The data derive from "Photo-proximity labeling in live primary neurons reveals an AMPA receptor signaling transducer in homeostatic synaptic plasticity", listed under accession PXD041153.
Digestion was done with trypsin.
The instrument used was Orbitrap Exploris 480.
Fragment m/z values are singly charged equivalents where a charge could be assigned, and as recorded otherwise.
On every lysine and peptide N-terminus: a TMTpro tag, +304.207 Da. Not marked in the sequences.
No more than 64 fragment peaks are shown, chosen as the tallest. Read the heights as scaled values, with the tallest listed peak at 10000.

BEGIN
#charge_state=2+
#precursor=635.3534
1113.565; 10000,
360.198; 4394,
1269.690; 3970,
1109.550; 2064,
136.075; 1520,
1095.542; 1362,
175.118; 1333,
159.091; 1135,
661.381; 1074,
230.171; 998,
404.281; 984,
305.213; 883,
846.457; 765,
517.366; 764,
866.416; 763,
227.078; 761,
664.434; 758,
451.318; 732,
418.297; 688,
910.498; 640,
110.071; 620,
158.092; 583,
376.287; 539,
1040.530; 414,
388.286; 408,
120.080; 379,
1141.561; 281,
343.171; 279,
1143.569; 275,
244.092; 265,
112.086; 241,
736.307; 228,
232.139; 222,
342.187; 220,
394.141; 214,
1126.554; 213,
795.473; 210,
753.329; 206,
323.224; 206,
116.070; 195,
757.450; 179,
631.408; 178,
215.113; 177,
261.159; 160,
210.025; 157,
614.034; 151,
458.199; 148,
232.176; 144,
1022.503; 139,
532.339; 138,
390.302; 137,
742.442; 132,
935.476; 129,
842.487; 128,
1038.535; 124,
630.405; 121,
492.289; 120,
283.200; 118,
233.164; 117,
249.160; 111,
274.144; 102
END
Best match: VIFMDQGR (99%)
Calculated monoisotopic mass: 1268.6872 Da
Matched intensity: 41%
Bonds covered: 7 of 7
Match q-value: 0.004
Residues whose order the peaks leave open: none
Annotated peaks:
112.086	immonium R-NH3
120.080	immonium F
158.092	y1-NH3
175.118	y1
215.113	y2-NH3
232.139	y2
305.213	intact tag
342.187	y3-H2O
343.171	y3-NH3
360.198	y3
376.287	a1
394.141	FMD internal
404.281	b1
458.199	y4-NH3
517.366	b2
664.434	b3
736.307	y6-NH3
753.329	y6
795.473	b4
866.416	y7
910.498	b5
1269.690	precursor